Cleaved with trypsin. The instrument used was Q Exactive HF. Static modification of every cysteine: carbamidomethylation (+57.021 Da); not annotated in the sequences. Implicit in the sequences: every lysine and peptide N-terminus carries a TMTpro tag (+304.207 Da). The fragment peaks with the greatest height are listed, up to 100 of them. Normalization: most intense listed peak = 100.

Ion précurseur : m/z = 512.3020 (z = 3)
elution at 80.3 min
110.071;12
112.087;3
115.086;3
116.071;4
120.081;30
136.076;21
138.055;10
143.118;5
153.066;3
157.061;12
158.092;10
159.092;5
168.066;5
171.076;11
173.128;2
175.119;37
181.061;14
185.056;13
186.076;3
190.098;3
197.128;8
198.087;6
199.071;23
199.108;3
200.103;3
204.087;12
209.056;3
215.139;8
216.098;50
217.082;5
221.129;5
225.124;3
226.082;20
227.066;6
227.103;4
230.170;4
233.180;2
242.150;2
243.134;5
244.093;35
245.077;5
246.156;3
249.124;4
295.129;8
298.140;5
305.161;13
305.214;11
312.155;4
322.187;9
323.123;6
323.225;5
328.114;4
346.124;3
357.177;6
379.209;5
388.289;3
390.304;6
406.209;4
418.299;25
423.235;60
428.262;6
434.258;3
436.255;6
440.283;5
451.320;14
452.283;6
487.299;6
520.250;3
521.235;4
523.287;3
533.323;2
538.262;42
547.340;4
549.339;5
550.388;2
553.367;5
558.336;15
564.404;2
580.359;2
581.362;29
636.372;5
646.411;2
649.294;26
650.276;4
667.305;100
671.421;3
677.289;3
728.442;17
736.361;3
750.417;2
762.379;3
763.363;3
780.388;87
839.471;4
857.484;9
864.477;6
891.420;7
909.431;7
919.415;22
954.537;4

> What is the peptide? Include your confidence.
LYPEGLAQLAR - 99%

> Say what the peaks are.
175.12 y1 | 246.16 y2 | 487.30 y4 | 558.34 y5 | 671.42 y6 | 728.44 y7 | 857.48 y8 | 954.54 y9 | 418.30 b1 | 581.36 b2 | 864.48 b5 | 158.09 y1-NH3 | 839.47 y8-H2O | 390.30 a1 | 553.37 a2 | 112.09 imm(R-NH3) | 136.08 imm(Y) | 305.21 cleaved tag

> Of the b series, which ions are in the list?
b1, b2 and b5.